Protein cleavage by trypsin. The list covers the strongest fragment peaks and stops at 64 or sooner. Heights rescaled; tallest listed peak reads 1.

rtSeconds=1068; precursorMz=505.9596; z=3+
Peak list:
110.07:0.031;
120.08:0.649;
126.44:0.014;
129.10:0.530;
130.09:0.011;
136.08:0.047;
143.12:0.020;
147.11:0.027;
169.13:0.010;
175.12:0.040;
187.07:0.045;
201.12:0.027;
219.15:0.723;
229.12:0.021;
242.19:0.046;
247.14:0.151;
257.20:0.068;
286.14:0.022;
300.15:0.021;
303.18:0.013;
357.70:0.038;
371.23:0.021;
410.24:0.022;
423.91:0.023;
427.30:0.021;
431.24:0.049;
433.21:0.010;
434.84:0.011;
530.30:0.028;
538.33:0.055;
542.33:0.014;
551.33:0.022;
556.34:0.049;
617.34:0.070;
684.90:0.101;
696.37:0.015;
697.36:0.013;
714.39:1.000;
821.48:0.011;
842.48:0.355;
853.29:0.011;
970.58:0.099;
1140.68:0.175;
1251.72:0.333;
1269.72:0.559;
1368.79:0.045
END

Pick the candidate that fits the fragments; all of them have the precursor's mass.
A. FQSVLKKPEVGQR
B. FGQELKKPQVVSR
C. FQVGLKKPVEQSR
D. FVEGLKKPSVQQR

D

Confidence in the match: 99%
Annotation: 120.08 is Imm-F; 175.12 is y1; 187.07 is int. EG; 201.12 is int. VE-CO; 219.15 is a2; 229.12 is int. VE; 242.19 is int. LK; 247.14 is b2; 257.20 is int. KK; 286.14 is int. VEG; 300.15 is int. EGL; 303.18 is y2; 357.70 is y6++; 423.91 is y11+++; 427.30 is int. GLKK; 431.24 is y3; 433.21 is b4; 530.30 is y4; 542.33 is y9++; 617.34 is y5; 684.90 is y12++; 696.37 is y6-H2O; 697.36 is y6-NH3; 714.39 is y6; 842.48 is y7; 970.58 is y8; 1140.68 is y10; 1251.72 is y11-H2O; 1269.72 is y11; 1368.79 is y12